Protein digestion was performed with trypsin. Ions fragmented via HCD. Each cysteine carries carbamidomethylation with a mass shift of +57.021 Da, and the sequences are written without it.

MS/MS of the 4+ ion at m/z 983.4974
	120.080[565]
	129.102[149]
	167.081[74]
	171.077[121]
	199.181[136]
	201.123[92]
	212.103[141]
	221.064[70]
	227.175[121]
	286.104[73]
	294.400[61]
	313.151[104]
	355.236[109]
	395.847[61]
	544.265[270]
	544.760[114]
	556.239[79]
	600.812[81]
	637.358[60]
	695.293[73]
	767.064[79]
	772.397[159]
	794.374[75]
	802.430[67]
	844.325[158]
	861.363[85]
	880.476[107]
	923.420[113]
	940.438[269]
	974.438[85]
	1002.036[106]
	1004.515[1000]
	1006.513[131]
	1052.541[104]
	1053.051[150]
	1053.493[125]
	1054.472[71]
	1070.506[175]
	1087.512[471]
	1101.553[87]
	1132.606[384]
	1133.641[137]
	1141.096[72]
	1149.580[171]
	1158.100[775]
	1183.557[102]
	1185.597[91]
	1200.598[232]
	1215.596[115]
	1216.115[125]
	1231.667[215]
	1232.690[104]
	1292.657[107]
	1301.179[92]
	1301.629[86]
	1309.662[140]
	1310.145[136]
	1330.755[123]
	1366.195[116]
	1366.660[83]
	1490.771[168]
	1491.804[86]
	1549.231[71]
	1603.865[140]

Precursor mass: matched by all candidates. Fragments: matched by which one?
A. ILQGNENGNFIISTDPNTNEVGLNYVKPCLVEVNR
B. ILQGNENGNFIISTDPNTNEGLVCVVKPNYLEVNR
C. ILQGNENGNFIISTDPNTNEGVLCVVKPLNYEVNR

C
b and y ions matched: 16 for A, 18 for B and 21 for C.

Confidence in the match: 99%
Identified fragments: immonium F = 120.080, a2 = 199.181, internal IS = 201.123, internal PN = 212.103, b2 = 227.175, internal PNT = 313.151, b3 = 355.236, y20^3 = 772.397, y6 = 794.374, y13^2 = 802.430, y15^2 = 880.476, b9-NH3 = 923.420, b9 = 940.438, y17^2 = 1002.036, y8 = 1004.515, y18^2 = 1052.541, y18^2+i = 1053.051, b10-NH3 = 1070.506, b10 = 1087.512, y9 = 1132.606, y20-NH3^2 = 1149.580, y20^2 = 1158.100, b11-NH3 = 1183.557, b11 = 1200.598, y21^2 = 1215.596, y10 = 1231.667, y23^2 = 1309.662, y11 = 1330.755, y24^2 = 1366.195, y12 = 1490.771, y13 = 1603.865